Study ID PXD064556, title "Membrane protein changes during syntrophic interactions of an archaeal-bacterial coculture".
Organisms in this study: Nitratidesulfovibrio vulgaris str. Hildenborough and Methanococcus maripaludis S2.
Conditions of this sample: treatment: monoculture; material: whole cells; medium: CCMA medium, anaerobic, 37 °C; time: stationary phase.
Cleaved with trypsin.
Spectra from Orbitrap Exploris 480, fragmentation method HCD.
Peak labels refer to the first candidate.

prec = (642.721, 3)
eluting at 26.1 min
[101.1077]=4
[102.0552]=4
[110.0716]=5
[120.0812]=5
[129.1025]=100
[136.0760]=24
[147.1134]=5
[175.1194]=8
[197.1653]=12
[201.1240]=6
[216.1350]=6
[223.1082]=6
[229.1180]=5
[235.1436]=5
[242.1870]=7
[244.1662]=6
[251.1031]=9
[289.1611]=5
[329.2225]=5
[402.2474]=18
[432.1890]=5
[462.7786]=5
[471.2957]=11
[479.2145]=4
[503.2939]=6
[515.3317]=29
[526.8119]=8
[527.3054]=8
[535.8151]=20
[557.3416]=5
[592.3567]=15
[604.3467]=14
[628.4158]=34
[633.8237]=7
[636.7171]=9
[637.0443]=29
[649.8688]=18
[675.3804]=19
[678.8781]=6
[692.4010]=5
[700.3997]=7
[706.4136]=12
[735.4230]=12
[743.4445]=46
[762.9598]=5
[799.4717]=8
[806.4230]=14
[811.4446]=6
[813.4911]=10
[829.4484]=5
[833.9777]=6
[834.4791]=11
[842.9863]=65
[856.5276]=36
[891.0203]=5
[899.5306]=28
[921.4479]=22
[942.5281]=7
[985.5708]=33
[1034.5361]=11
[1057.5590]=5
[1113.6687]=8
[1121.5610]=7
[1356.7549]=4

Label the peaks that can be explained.
175.1194 = y1, 289.1611 = y2, 402.2474 = y3, 515.3317 = y4, 628.4158 = y5, 743.4445 = y6, 856.5276 = y7, 985.5708 = y8, 1113.6687 = y9, 557.3416 = y9(2+), 1356.7549 = y11, 678.8781 = y11(2+), 735.4230 = y12(2+), 799.4717 = y13(2+), 842.9863 = y14(2+), 899.5306 = y15(2+), 242.1870 = b2, 329.2225 = b3, 813.4911 = b7, 471.2957 = b8(2+), 535.8151 = b9(2+), 592.3567 = b10(2+), 649.8688 = b11(2+), 706.4136 = b12(2+), 762.9598 = b13(2+), 833.9777 = y14-H2O(2+), 834.4791 = y14-NH3(2+), 891.0203 = y15-NH3(2+), 462.7786 = b8-NH3(2+), 526.8119 = b9-H2O(2+), 527.3054 = b9-NH3(2+), 101.1077 = a1, 636.7171 = precursor-H2O(3+), 637.0443 = precursor-NH3(3+), 201.1240 = int IS, 216.1350 = int SK, 229.1180 = int LD, 102.0552 = imm. E

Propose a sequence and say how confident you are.
KISKLNEKELDIILNR
Match confidence: almost certain
Likely interfering peptide: YSLDMATASVAR (2+), giving 251.1031 = b2, 479.2145 = b4, 503.2939 = y5, 604.3467 = y6, 675.3804 = y7, 806.4230 = y8, 921.4479 = y9, 1034.5361 = y10, 1121.5610 = y11